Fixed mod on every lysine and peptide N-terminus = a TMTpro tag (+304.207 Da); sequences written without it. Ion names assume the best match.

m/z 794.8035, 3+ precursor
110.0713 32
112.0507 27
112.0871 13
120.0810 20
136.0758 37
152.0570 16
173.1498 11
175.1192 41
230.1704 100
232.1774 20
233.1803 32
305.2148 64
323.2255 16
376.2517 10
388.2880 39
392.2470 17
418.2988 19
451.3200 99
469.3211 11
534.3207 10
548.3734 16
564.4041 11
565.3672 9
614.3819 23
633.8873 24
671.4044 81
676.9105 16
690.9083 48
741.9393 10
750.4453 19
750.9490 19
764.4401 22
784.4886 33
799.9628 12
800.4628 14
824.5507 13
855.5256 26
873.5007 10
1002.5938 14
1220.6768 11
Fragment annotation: y1+ at 451.32, y2+ at 614.38, y3+ at 671.40, y4+ at 784.49, y5+ at 855.53, y6+ at 1002.59, b1+ at 392.25, b2+ at 824.55, b3++ at 469.32, b6++ at 633.89, b7++ at 690.91, b8++ at 764.44, b9++ at 799.96, imm F at 120.08, imm Y at 136.08, whole tag at 305.21, b9++ iso1 at 800.46
Best candidate: SKLSQNNFALGYK 0.99
Mods: only the fixed ones
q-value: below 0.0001
Protein: Non-selective voltage-gated ion channel VDAC3 (VDAC3, Q9Y277)
Residues: 162-174
Organism: Homo sapiens
Measured neutral mass: 2381.389 Da
Order not fixed by the main ion series: S4-N6

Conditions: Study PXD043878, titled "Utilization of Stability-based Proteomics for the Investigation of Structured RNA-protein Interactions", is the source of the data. The sample was taken from Homo sapiens. Sample conditions: strain: LNCaP; material: nuclear lysate. The digest was prepared with trypsin. MS instrument: Orbitrap Exploris 480 | fragmentation: HCD.